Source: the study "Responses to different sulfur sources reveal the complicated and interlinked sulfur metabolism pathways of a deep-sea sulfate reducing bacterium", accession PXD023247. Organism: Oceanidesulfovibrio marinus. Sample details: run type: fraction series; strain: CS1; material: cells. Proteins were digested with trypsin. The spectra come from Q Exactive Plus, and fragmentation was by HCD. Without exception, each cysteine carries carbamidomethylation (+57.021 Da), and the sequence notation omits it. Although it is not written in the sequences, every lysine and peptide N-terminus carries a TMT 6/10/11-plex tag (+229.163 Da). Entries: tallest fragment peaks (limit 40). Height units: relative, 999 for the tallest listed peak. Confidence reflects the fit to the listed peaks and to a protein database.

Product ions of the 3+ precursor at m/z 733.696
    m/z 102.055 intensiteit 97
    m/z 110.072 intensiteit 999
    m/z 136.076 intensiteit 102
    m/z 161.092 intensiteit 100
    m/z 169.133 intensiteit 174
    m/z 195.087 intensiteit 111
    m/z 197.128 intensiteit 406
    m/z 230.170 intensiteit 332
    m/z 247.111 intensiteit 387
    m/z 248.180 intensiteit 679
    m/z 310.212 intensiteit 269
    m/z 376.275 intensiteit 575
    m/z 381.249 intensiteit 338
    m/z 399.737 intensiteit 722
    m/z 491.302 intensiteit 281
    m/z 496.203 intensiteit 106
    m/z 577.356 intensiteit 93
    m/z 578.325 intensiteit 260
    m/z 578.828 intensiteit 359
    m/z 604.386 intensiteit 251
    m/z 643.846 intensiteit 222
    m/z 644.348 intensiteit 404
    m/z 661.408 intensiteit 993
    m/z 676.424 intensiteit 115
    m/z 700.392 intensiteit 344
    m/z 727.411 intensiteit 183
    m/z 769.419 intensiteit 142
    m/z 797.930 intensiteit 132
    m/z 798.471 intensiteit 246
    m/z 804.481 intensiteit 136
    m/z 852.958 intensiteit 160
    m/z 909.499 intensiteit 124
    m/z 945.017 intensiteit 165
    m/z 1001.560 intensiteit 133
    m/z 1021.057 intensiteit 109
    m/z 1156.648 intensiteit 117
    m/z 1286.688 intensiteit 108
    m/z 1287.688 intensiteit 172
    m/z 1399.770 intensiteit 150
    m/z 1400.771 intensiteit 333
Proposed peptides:
- FVTVQLDANYEPSSEEAA	about even, 60%
Ion assignments: Imm-E (102.06) | Imm-Y (136.08) | y2+ (161.09) | cleaved tag (230.17) | b3+ (577.36) | b4+ (676.42) | b5+ (804.48)